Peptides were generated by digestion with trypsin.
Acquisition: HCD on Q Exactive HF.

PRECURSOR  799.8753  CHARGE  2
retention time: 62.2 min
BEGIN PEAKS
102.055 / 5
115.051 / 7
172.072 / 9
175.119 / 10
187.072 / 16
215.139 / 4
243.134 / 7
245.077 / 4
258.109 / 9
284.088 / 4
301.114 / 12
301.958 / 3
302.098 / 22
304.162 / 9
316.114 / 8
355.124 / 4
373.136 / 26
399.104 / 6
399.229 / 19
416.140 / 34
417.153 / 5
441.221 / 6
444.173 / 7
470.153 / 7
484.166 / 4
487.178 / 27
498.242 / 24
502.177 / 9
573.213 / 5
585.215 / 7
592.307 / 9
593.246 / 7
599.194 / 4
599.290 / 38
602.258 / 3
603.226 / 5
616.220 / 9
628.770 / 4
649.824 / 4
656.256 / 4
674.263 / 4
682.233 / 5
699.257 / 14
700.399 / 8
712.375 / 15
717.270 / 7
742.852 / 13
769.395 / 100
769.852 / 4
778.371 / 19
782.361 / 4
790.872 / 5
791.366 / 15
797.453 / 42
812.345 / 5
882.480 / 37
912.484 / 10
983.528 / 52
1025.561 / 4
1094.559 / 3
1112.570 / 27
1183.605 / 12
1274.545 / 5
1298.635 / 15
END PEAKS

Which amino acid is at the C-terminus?
It is arginine (R).

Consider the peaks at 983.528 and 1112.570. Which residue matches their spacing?
Taking the difference yields 129.042, in agreement with glutamate (E), residue mass 129.043.

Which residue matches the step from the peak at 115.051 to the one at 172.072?
A difference of 57.021 is observed; it matches glycine (G), residue mass 57.021.

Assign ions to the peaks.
{"imm. E": 102.055, "b1": 115.051, "b2": 172.072, "y1": 175.119, "internal-GE": 187.072, "internal-TL": 215.139, "internal-ED": 245.077, "internal-GED-H2O": 284.088, "b3": 301.114, "internal-GED": 302.098, "y2": 304.162, "internal-EDA": 316.114, "internal-GEDA": 373.136, "b4": 416.140, "y3": 441.221, "b5": 487.178, "y4": 498.242, "y11^2+": 592.307, "y5": 599.290, "b6": 616.220, "y12^2+": 649.824, "b7-H2O": 699.257, "y6": 712.375, "b7": 717.270, "y14^2+": 742.852, "y7": 769.395, "p-H2O^2+": 790.872, "p-NH3^2+": 791.366, "b8-H2O": 812.345, "y8": 882.480, "y9": 983.528, "y10-H2O": 1094.559, "y10": 1112.570, "y11": 1183.605, "y12": 1298.635}

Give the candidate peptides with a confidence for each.
1. [Carbamyl]-AGEDAETLGLTGHER: 85%
2. none of these: 15%

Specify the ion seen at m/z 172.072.
The peak at m/z 172.072 is b2: the first 2 residues (AG), charge 1+.

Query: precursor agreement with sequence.
The calculated value is m/z 799.8739, and the resulting error is +1.8 ppm.

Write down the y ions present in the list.
y1, y2, y3, y4, y5, y6, y7, y8, y9, y10, y11, y12 and y14.

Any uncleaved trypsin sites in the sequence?
None present.